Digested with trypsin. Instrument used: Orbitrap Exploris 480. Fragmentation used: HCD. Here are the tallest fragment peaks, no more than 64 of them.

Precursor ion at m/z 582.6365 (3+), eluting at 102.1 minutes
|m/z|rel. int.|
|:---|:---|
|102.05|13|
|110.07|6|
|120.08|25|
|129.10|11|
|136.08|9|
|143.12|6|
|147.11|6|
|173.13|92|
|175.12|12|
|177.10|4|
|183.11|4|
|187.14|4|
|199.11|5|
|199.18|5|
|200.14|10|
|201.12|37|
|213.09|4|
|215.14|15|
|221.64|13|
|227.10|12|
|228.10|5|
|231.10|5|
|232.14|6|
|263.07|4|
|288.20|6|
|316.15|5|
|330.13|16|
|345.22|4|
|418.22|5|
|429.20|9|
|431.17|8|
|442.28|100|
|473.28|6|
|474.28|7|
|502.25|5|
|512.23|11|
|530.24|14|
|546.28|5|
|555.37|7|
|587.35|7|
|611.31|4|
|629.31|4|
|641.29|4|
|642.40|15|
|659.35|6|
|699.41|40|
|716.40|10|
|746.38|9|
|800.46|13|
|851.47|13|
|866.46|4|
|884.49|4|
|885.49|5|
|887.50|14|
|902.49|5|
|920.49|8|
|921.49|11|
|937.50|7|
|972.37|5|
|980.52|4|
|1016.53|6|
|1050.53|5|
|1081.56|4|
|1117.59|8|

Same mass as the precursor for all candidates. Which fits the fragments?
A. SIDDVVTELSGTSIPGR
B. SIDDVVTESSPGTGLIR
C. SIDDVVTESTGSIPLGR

C

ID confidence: 99%
What each peak is:
- 442.28: y_4
- 173.13: a_2
- 699.41: y_7
- 201.12: b_2
- 330.13: DDV internal
- 642.40: y_6
- 887.50: y_9
- 530.24: b_5
- 800.46: y_8
- 221.64: y_4 2+
- 102.05: immonium E
- 175.12: y_1
- 512.23: b_5-H2O
- 429.20: DDVV internal
- 1117.59: y_11
- 431.17: b_4
- 555.37: y_5
- 232.14: y_2
- 1016.53: y_10
- 502.25: a_5
- 231.10: TE internal
- 316.15: b_3
- 611.31: b_6-H2O
- 213.09: TE-H2O internal
- 183.11: b_2-H2O
- 345.22: y_3
- 629.31: b_6